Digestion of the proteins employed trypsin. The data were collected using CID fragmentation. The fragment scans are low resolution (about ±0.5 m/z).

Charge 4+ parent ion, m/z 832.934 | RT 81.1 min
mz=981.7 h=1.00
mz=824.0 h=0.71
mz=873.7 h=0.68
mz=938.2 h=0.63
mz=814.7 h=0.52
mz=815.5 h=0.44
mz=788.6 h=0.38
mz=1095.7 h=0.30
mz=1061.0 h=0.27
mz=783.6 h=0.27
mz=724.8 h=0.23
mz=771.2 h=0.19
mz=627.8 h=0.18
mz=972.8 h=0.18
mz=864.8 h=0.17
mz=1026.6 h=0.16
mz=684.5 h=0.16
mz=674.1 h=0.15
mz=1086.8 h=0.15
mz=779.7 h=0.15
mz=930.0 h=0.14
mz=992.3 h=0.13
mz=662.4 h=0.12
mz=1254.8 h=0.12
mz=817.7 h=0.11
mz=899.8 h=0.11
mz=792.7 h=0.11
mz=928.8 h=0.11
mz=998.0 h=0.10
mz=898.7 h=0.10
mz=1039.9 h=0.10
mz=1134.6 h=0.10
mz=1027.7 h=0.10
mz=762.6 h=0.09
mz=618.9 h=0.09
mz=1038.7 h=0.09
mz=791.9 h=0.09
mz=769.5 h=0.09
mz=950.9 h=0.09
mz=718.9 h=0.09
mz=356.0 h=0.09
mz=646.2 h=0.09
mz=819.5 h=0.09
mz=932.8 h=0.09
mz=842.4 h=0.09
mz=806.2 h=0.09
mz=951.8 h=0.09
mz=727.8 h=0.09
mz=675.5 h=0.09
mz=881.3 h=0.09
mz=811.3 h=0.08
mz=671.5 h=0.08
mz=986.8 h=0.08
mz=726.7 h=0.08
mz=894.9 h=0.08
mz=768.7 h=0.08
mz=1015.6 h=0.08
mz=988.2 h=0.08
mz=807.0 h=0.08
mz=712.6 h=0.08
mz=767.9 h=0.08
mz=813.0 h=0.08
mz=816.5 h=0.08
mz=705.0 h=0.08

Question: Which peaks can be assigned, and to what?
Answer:
y12^2 674.1
y14^2 +QT 788.6
y15^2 +A 824.0
y16^2 +V 873.7
y17^2 +E 938.2
y18^2 +S 981.7
y20^2 +DL 1095.7
y21^3 +I 768.7
y22^3 +F 817.7
b9 1026.6
b11 +ID 1254.8
b11^2 627.8
b12^2 +L 684.5
b14^2 +SE 792.7
b15^2 +V 842.4
b18^2 +AQT 992.3
b21^2 +ADV 1134.6

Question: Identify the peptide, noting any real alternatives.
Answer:
1. VLSEHLSLFIDLSEVAQTADVITDKEDNVK: 99%

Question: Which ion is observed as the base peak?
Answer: The m/z 981.7 peak is y18^2, meaning the last 18 residues (SEVAQTADVITDKEDNVK), charge 2+.